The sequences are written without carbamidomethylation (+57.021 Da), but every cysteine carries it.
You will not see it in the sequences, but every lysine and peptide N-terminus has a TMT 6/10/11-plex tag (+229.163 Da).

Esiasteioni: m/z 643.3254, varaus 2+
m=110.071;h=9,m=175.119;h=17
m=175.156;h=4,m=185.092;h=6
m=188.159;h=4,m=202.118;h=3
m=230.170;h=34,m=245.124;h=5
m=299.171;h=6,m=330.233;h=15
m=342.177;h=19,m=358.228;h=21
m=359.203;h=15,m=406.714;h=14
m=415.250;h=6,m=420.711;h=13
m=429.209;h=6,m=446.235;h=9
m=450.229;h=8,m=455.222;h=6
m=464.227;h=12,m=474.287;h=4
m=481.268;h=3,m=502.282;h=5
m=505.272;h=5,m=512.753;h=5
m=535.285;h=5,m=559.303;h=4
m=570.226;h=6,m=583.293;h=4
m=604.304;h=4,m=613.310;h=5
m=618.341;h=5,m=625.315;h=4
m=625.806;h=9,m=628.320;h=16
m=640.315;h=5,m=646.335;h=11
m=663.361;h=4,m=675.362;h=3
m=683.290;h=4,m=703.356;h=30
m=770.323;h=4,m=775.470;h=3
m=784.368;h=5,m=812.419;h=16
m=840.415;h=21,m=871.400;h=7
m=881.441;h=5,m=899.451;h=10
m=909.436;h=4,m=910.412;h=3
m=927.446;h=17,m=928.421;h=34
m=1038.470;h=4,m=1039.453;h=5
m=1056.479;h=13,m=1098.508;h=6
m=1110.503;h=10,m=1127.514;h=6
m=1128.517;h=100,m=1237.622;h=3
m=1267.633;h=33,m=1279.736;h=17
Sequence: QGSGSGHSPSR, very strong
Elemental formula: C48[13C]4H85N18[15N]O19
Bonds covered: 10 of 10
Source protein: Hornerin (HRNR, Q86YZ3)
Protein's organism: Homo sapiens
Precursor neutral mass: 1284.636 Da
Assignments: 175.119 -> y1, 359.203 -> y3, 446.235 -> y4, 583.293 -> y5, 640.315 -> y6, 784.368 -> y8, 871.400 -> y9, 928.421 -> y10, 358.228 -> b1, 415.250 -> b2, 502.282 -> b3, 559.303 -> b4, 646.335 -> b5, 703.356 -> b6, 840.415 -> b7, 420.711 -> b7^2+, 927.446 -> b8, 464.227 -> b8^2+, 512.753 -> b9^2+, 245.124 -> y2-17, 342.177 -> y3-17, 429.209 -> y4-17, 628.320 -> b5-18, 909.436 -> b8-18, 910.412 -> b8-17, 455.222 -> b8-18^2+, 330.233 -> a1, 474.287 -> a3, 618.341 -> a5, 675.362 -> a6, 812.419 -> a7, 899.451 -> a8, 185.092 -> internal SP, 110.071 -> imm. H, 230.170 -> cleaved tag

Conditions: The sample under study is from Mus musculus. Ex vivo enhanced RNA interactome capture (eRIC) was used to define the RNA-bound proteomes of mouse brain, kidney and liver, comparing UV-crosslinked organ cryosections with non-crosslinked controls and with the total proteome input. Conditions of this sample: strain: C57BL/6J; genotype: wild type. Proteolysis was carried out with trypsin. Analysis was carried out on Orbitrap Fusion Lumos.